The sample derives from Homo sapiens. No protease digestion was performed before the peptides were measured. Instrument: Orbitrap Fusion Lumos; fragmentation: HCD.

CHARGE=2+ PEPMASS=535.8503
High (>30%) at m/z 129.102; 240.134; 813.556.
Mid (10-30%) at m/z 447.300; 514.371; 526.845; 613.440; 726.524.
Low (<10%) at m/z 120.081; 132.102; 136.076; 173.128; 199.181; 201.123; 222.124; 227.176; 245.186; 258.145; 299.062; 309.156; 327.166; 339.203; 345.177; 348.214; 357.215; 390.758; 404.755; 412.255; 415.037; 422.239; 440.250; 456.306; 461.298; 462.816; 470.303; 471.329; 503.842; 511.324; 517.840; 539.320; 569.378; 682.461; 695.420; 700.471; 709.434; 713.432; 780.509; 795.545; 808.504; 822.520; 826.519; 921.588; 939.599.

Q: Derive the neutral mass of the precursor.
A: Neutral mass = 2 × (m/z − 1.00728) = 1069.686 Da.

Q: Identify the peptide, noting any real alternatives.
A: EKSLVRLLL - almost certain, 99%

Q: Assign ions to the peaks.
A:
132.102,y(1)
173.128,SL-28 internal
201.123,SL internal
227.176,y(2)-18
240.134,b(2)-18
245.186,y(2)
258.145,b(2)
327.166,b(3)-18
345.177,b(3)
348.214,b(6)-18^2
357.215,b(6)^2
404.755,b(7)-18^2
440.250,b(4)-18
461.298,b(8)-18^2
462.816,y(8)-17^2
470.303,b(8)^2
471.329,y(8)^2
514.371,y(4)
526.845,precursor-18^2
539.320,b(5)-18
613.440,y(5)
695.420,b(6)-18
713.432,b(6)
726.524,y(6)
795.545,y(7)-18
808.504,b(7)-18
813.556,y(7)
826.519,b(7)
921.588,b(8)-18
939.599,b(8)

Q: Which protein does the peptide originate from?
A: Ribonuclease pancreatic (RNASE1, P07998), residues 4 to 12.